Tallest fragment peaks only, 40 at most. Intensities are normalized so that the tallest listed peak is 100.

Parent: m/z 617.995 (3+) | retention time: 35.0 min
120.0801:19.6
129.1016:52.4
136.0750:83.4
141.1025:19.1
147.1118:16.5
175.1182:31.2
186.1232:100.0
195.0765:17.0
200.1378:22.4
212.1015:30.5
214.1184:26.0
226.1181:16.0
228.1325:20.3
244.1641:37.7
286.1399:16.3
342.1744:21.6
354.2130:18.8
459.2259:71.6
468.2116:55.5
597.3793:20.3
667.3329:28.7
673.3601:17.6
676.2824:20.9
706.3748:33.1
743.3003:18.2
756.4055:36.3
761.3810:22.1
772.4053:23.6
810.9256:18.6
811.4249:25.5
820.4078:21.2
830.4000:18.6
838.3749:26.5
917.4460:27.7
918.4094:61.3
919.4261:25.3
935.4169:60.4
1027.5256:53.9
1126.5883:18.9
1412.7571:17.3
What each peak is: y1 +K at 147.1118; y2 +P at 244.1641; y5 +PQK at 597.3793; y9 at 1027.5256; y10 +V at 1126.5883; y13^2 +GDI at 706.3748; b2 +NV at 214.1184; b3 +Q at 342.1744; y1-H2O at 129.1016; y15-H2O^2 at 810.9256; y15-NH3^2 at 811.4249; a2 at 186.1232; GDI internal at 286.1399; PQK internal at 354.2130
Best candidate: NVQVGDIVGC[Carbamidomethyl]VNPQKPK
Match confidence: 99%
PTMs: carbamidomethylation on C10
Elemental formula: C79H134N24O25S
Theoretical neutral mass: 1850.9673 Da
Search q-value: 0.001
From protein: Peptidase S26 domain-containing protein (immp-1, Q9XVD2)
Location: 63-79
Taxon: Caenorhabditis elegans
Measured neutral mass: 1850.963 Da

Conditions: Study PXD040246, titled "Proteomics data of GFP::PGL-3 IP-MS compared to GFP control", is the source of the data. The specimen is from Caenorhabditis elegans. Immunoprecipitation-mass spectrometry was used to identify protein components of PGL granules in heat-stressed Caenorhabditis elegans embryos. GFP::PGL-3 was pulled down with GFP-Trap beads from extracts of embryos grown at 26 °C and compared with a GFP-only control pull-down. Protease: trypsin. Instrument = Orbitrap Exploris 480; fragmentation = HCD.